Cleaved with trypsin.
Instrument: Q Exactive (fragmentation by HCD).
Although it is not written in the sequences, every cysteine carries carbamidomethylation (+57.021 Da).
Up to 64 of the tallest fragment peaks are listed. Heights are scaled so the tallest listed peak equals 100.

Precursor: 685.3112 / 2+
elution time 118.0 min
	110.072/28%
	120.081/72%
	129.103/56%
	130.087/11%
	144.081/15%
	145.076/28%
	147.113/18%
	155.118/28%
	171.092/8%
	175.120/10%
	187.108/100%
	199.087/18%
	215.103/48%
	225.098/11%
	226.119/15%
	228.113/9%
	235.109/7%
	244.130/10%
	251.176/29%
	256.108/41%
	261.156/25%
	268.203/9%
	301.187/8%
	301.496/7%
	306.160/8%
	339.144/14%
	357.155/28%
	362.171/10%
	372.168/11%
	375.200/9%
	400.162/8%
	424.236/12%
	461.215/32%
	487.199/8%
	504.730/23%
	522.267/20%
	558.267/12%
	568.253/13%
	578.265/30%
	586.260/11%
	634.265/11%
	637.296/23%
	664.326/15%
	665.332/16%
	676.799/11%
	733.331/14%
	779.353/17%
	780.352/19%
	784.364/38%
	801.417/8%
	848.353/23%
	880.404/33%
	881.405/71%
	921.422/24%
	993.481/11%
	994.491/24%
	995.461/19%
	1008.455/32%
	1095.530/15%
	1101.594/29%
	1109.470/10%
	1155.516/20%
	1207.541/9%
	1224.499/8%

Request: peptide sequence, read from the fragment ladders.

The precursor has m/z 685.3112 and charge 2+, which gives a neutral mass of 1368.608 Da.

Here is the y series, read from the C-terminus and starting from water plus a proton (19.018):
y1 147.113: +128.095 = K
y2 261.156: +114.043 = N
y3 375.200: +114.044 = N
y4 522.267: +147.067 = F
y5 637.296: +115.029 = D
y6 784.364: +147.068 = F
y7 921.422: +137.058 = H
y8 1008.455: +87.033 = S
y9 1155.516: +147.061 = F
Remaining mass between the last y ion and MH+: 214.10 = a mass that would fit D + V

b series | from N-terminus | start H+ (1.007):
b2 215.103: +214.096 = a mass that would fit D + V
b3 362.171: +147.068 = F
b5 586.260: +224.089 = a mass that would fit H + S
b6 733.331: +147.071 = F
b7 848.353: +115.022 = D
b9 1109.470: +261.117 = a mass that would fit F + N
Mass difference, last b ion to MH+ minus H2O: 242.13 = a mass that would fit E + L/I, or K + N

What the steps support is [214.096]FSHFDFNNK; they leave the rest open.

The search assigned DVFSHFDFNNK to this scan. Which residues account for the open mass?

- DV: calculated 214.095, observed 214.096
Total: 1368.610 Da calculated, 1368.608 Da from the precursor.

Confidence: high, 99%
Assigned peaks:
| m/z | ion |
|---|---|
| 187.108 | a2 |
| 120.081 | Imm-F |
| 129.103 | y1-H2O |
| 215.103 | b2 |
| 784.364 | y6 |
| 1008.455 | y8 |
| 461.215 | y7^2 |
| 578.265 | y9^2 |
| 110.072 | Imm-H |
| 261.156 | y2 |
| 921.422 | y7 |
| 504.730 | y8^2 |
| 637.296 | y5 |
| 848.353 | b7 |
| 522.267 | y4 |
| 1155.516 | y9 |
| 147.113 | y1 |
| 733.331 | b6 |
| 568.253 | b5-H2O |
| 558.267 | a5 |
| 225.098 | internal SH |
| 676.799 | prec-NH3^2 |
| 586.260 | b5 |
| 130.087 | y1-NH3 |
| 372.168 | internal FSH |
| 362.171 | b3 |
| 244.130 | y2-NH3 |
| 1109.470 | b9 |
| 375.200 | y3 |
| 400.162 | internal HFD |
| 235.109 | internal FS |